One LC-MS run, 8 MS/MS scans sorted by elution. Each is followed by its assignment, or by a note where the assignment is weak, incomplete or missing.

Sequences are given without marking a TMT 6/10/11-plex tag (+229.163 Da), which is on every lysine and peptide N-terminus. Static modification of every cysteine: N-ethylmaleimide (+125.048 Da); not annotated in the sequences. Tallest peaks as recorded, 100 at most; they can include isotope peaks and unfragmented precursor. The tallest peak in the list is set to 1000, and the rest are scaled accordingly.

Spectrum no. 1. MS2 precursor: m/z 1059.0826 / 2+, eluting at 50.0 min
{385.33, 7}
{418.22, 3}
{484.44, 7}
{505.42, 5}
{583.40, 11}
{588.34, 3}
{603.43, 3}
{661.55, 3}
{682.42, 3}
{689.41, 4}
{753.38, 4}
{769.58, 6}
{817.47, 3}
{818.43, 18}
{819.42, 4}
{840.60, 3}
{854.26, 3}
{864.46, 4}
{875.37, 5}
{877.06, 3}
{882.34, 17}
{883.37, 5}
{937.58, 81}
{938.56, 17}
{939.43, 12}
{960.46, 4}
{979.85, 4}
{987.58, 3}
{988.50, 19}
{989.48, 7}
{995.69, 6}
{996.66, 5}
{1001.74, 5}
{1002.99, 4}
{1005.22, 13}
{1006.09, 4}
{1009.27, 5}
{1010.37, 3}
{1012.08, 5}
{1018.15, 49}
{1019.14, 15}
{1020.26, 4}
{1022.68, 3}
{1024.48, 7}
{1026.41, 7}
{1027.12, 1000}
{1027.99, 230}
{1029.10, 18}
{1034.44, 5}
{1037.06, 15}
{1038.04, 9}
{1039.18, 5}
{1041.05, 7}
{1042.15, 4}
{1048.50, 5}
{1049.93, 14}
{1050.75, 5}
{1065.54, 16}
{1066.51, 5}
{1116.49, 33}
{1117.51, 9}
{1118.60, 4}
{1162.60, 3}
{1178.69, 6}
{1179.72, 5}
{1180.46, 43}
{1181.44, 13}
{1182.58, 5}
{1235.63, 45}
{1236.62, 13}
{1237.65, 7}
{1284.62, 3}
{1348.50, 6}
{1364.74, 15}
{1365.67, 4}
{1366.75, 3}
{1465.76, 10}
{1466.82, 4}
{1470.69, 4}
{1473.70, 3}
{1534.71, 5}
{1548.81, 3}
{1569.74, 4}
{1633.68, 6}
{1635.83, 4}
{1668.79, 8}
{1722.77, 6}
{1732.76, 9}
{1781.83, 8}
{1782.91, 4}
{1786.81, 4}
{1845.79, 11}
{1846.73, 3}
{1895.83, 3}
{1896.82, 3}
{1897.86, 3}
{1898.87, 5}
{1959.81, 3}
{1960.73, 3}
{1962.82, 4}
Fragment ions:
ion	m/z
y9	937.58
y9 M+1	938.56
b9	1180.46
b9 M+1	1181.44
y12	1235.63
y12 M+1	1236.62
Proposed peptide: TSSM(ox)TEGLQPASVVVLPR
Chance of being right: 90%
Other candidates: none close
Chemical formula: C88[13C]4H158N23[15N]O30S
Calculated mass: 2116.1401 Da
Cleavages seen: 2 of 17
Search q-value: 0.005
Organism: Mus musculus

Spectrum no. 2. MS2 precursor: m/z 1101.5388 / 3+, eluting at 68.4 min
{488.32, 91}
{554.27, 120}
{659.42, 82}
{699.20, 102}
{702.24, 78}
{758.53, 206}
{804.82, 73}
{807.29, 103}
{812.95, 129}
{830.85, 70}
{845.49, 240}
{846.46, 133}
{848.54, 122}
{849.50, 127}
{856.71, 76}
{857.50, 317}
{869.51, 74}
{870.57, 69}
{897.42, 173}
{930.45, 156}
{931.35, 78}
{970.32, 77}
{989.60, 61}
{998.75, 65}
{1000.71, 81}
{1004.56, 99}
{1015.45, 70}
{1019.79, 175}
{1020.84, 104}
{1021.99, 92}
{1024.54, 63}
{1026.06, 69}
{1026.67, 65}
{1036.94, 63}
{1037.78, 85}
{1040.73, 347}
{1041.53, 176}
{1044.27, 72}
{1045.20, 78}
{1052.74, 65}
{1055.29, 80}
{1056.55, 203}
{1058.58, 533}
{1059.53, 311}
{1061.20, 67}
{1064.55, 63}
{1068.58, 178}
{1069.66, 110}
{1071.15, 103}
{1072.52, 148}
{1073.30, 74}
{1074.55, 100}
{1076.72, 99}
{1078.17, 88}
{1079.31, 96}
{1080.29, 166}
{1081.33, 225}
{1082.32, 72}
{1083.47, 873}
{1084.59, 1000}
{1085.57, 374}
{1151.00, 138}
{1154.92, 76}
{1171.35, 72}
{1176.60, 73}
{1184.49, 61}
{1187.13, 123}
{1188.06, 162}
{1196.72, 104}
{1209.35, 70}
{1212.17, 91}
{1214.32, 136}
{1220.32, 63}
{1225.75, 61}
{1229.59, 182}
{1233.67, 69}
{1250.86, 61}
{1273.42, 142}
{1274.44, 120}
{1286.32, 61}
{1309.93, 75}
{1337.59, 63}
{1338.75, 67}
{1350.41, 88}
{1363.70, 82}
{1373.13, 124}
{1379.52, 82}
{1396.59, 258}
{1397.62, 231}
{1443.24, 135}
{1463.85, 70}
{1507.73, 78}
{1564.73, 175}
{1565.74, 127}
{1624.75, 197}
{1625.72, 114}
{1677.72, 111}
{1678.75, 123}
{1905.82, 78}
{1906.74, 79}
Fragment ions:
ion	m/z
y4	554.27
b4	659.42
b5	758.53
y13(2+)	812.95
b6	845.49
b6 M+1	846.46
y14(2+)	869.51
y16(2+)	970.32
y17-18(2+)	1026.06
y9	1056.55
b8-17	1072.52
b9	1176.60
b10	1233.67
y24-18(2+)	1363.70
y12	1396.59
y12 M+1	1397.62
b24(2+)	1443.24
b25(2+)	1507.73
b13	1564.73
b13 M+1	1565.74
y13	1624.75
y13 M+1	1625.72
b14	1677.72
b14 M+1	1678.75
b15	1905.82
b15 M+1	1906.74
Proposed peptide: NTITVSPFSGESDICPQDSSTNIHELR via the M+1 peak
Chance of being right: 99%
Other candidates: none close
Chemical formula: C137[13C]4H222N37[15N]O51S
Calculated mass: 3300.5771 Da
Cleavages seen: 13 of 26
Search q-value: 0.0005
Organism: Mus musculus

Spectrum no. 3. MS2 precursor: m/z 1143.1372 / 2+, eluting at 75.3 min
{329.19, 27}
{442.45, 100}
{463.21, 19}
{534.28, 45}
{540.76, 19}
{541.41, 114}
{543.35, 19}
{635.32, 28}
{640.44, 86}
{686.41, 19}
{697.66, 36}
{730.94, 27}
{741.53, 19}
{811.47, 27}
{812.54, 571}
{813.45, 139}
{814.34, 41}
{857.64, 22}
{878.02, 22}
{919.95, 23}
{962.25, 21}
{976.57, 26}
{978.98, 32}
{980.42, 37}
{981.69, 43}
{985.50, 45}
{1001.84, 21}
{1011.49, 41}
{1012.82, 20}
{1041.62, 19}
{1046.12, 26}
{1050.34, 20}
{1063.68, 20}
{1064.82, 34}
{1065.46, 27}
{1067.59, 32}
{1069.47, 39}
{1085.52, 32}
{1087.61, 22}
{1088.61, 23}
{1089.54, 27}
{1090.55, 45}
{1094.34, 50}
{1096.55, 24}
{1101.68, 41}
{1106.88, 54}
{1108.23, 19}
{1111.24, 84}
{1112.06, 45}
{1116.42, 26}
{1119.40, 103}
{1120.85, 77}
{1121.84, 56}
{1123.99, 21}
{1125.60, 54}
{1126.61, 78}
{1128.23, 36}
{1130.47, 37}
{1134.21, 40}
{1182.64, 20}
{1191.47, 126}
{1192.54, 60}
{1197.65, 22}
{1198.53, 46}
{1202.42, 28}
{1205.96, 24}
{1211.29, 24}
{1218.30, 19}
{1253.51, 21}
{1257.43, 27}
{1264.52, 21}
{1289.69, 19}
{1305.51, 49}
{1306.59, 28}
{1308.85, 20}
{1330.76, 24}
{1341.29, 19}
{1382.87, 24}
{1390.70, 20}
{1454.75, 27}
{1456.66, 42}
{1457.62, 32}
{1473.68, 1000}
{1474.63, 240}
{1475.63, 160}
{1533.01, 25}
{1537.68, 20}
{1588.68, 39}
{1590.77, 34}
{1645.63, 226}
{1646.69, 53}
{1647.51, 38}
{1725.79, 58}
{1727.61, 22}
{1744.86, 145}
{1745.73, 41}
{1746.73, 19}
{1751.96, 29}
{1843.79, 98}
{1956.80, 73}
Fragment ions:
ion	m/z
b1	329.19
b2	442.45
y2	463.21
y3	534.28
b3	541.41
y4	635.32
b4	640.44
b6	812.54
b6 M+1	813.45
y6	976.57
y16(2+)	978.98
b8	980.42
y7	1090.55
b9	1094.34
parent-18(2+)	1134.21
y8	1191.47
y8 M+1	1192.54
y9	1305.51
y9 M+1	1306.59
y11-17	1456.66
y11-17 M+1	1457.62
y11	1473.68
y11 M+1	1474.63
b12	1537.68
y12	1588.68
y13	1645.63
y13 M+1	1646.69
y14	1744.86
y14 M+1	1745.73
b14	1751.96
y15	1843.79
y16	1956.80
Proposed peptide: VIVVGN(deam)PANTNCLTASK
Chance of being right: 90%
Other candidates: VIVVGNPAN(deam)TNCLTASK (10%)
Localization is not certain.
Chemical formula: C94[13C]8H171N23[15N]2O31S
Calculated mass: 2284.2503 Da
Cleavages seen: 14 of 16
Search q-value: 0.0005
Organism: Mus musculus

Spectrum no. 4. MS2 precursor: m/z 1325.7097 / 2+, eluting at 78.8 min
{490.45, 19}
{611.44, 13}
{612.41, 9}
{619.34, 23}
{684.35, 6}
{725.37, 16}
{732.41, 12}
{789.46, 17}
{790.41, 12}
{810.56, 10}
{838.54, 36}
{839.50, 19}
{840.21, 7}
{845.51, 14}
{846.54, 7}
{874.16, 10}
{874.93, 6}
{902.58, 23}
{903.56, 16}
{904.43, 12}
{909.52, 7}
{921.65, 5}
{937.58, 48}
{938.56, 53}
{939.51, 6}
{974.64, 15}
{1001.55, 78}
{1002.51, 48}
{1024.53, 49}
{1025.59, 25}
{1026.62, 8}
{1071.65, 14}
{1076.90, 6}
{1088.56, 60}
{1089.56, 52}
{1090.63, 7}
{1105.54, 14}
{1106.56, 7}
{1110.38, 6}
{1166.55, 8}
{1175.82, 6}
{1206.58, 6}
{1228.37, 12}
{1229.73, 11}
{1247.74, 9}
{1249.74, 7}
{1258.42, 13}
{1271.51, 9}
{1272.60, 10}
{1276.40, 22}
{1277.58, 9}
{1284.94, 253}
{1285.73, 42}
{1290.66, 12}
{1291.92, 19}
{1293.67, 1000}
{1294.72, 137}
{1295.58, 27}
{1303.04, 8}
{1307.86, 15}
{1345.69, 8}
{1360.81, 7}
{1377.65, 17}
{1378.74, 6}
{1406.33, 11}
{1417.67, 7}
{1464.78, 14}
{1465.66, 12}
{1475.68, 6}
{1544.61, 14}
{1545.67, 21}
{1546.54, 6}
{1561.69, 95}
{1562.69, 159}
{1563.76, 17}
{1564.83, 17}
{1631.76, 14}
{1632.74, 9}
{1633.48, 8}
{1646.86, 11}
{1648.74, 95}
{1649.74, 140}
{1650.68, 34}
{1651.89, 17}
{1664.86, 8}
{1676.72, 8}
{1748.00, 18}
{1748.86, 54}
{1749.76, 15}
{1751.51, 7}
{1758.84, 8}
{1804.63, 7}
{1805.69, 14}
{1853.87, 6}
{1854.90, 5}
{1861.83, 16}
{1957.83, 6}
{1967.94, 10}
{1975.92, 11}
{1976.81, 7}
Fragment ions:
ion	m/z
y3	619.34
b6	902.58
b6 M+1	903.56
b7	1001.55
b7 M+1	1002.51
y12	1561.69
y13	1648.74
Proposed peptide: AM(ox)LNNLVSPSSGQMELLENK via the M+1 peak
Chance of being right: 80%
Other candidates: AM(ox)LNN(deam)LVSPSSGQMELLENK (5%)
The 1 Da shift has two readings: isotope or deamidation.
Organism: Mus musculus

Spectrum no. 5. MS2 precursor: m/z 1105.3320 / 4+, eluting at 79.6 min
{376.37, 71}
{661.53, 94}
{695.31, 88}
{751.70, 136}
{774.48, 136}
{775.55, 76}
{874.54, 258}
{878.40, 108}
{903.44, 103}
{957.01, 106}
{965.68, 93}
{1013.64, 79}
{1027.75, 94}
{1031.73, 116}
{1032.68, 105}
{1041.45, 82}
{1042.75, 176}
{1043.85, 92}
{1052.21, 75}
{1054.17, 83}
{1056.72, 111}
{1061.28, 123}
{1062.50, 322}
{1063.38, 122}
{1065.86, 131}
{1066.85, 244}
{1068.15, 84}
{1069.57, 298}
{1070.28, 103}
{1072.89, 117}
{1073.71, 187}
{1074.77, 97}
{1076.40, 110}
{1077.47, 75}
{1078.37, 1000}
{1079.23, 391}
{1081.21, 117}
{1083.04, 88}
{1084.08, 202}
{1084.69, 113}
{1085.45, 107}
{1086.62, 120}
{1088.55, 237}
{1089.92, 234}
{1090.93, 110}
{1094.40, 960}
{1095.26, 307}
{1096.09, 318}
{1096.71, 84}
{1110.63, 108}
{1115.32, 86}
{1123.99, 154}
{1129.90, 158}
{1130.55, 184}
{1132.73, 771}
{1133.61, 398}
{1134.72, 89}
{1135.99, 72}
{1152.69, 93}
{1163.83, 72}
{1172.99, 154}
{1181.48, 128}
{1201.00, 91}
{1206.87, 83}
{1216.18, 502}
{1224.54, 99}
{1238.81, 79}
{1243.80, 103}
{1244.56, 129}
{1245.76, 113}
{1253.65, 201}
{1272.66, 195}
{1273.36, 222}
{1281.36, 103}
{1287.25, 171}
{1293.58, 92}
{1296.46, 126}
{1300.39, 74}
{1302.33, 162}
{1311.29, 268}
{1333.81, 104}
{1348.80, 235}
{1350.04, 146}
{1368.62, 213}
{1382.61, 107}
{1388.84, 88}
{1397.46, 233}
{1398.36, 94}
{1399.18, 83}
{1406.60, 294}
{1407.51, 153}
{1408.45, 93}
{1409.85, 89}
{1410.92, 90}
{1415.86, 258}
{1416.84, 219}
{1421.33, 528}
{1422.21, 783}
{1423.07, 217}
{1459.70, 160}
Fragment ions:
ion	m/z
y4	661.53
y5	774.48
y5 M+1	775.55
b7	878.40
y6	903.44
y7-18	1013.64
y7	1031.73
b9-18	1076.40
y15(2+)	1078.37
b9	1094.40
b9 M+1	1095.26
y16(2+)	1135.99
b21(2+)	1244.56
b11	1293.58
y8	1388.84
Proposed peptide: SSQASGMSEQASATCP(ox)PRDPEQVAELKQELTALK via the M+2 peak
Chance of being right: 30%
Other candidates: SSQASGMSEQASATCPP(ox)RDPEQVAELKQELTALK via the M+2 peak (30%); SSQASGMSEQASATCPPRDP(ox)EQVAELKQELTALK via the M+2 peak (20%)
Localization is not certain.

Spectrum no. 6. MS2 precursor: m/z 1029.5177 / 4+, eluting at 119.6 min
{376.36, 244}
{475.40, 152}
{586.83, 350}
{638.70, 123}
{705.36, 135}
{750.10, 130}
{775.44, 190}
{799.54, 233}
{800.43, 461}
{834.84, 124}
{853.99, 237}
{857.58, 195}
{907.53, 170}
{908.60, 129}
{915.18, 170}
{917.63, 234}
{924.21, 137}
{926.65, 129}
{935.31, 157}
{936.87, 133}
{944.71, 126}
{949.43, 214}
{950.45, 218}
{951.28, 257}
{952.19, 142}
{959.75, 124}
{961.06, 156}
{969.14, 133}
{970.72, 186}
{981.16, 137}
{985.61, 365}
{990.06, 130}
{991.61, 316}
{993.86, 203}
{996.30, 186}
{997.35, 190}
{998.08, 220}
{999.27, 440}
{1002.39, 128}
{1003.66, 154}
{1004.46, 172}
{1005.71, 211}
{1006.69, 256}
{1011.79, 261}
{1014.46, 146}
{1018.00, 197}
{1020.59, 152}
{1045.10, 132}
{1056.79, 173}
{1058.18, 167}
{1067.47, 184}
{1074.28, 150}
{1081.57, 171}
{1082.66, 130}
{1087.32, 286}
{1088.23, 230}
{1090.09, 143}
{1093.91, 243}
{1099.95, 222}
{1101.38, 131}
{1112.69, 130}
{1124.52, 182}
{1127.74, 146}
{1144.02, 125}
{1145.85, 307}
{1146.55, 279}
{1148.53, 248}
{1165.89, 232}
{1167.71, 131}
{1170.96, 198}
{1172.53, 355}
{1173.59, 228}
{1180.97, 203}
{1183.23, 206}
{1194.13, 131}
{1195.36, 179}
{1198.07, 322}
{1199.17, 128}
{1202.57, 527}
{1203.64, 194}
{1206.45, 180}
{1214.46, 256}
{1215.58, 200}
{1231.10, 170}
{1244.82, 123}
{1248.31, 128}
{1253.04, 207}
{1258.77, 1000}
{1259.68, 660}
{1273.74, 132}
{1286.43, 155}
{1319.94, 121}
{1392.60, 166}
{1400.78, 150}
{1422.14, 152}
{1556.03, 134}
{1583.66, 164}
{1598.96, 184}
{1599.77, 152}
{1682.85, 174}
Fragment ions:
ion	m/z
y1	376.36
y2	475.40
y8(2+)	586.83
y4	775.44
b6	857.58
b14(2+)	924.21
y6	1004.46
b16(2+)	1081.57
b17(2+)	1145.85
y8	1172.53
y8 M+1	1173.59
b18(2+)	1202.57
b19(2+)	1258.77
y9	1273.74
b10	1392.60
y11	1598.96
y11 M+1	1599.77
Proposed peptide: AALEQDMAFWYGPHWQ(deam)EIIPCTPATQHYVK
Chance of being right: 75%
Other candidates: AALEQDMAFWYGPHWQEIIPCTPATQHYVK via the M+1 peak (10%)
Organism: Mus musculus

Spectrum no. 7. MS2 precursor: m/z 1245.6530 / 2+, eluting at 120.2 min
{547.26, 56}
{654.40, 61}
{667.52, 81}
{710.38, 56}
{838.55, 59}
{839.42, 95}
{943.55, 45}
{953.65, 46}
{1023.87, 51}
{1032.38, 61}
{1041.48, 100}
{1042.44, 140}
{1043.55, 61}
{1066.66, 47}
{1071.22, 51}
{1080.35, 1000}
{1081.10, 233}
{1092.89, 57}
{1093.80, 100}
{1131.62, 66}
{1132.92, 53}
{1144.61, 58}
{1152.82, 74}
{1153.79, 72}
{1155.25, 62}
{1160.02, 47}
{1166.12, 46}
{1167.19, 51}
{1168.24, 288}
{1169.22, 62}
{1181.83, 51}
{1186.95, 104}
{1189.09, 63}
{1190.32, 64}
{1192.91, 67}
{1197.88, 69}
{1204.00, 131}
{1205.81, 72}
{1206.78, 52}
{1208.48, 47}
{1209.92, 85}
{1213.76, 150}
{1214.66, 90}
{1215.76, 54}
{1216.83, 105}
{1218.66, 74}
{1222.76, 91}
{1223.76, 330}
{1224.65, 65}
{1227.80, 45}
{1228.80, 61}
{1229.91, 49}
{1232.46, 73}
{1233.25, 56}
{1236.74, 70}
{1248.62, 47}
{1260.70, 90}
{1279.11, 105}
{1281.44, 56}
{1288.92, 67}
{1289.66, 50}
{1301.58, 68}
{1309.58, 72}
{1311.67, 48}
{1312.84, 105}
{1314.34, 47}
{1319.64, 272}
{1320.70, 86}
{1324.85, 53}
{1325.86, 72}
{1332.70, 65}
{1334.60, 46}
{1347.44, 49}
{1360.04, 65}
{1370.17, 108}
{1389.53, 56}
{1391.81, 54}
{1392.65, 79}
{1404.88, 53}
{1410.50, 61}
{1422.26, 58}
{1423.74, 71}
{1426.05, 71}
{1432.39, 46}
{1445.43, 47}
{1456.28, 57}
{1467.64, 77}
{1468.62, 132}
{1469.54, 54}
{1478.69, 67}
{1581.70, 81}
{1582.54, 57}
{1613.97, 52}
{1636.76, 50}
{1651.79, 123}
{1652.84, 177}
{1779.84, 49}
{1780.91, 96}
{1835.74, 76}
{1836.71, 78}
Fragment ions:
ion	m/z
y5	547.26
b4	654.40
y6	710.38
b6	838.55
y7	839.42
y19(2+)	1080.35
a9	1222.76
b10-18	1319.64
b10-18 M+1	1320.70
y12	1467.64
y14	1651.79
b14	1779.84
Proposed peptide: TPPEAIALCSSLLEYTPSSR via the M+1 peak
Chance of being right: 75%
Other candidates: none close

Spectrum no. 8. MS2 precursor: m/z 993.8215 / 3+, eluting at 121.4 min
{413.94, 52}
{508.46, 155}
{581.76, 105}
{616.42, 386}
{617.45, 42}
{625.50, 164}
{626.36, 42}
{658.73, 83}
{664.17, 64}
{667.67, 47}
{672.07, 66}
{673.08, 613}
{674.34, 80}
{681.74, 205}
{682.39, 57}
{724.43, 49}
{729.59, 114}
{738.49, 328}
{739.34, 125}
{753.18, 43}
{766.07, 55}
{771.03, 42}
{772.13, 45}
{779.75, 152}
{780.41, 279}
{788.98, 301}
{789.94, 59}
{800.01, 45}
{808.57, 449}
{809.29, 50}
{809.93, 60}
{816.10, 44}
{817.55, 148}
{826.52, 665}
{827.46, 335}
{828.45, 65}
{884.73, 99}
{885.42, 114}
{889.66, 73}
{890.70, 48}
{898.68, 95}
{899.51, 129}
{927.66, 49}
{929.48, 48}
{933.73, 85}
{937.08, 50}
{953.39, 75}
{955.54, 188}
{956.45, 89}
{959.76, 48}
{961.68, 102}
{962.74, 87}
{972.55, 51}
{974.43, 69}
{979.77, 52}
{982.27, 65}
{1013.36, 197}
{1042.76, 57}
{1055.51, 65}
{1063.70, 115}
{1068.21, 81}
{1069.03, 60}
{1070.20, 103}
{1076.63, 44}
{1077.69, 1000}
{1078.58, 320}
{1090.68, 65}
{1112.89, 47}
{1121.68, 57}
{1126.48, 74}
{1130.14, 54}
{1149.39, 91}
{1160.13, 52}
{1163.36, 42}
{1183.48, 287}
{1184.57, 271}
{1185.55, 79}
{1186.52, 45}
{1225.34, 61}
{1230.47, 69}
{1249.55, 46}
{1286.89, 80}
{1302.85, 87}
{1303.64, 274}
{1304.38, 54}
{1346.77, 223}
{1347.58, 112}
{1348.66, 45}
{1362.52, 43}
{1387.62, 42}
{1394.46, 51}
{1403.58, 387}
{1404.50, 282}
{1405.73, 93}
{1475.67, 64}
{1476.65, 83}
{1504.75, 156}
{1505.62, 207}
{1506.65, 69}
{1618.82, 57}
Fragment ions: no ion series assigned
Proposed peptide: unknown

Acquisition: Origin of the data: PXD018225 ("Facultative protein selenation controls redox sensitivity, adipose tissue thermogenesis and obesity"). Species: Mus musculus. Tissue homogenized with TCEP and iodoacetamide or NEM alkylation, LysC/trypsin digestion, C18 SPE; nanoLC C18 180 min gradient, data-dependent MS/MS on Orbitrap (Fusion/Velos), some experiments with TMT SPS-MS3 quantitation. The enzyme used for digestion was trypsin. The mass spectrometer used was LTQ Orbitrap Velos, with CID as the fragmentation method. Expect fragment mass errors of up to 0.5 m/z.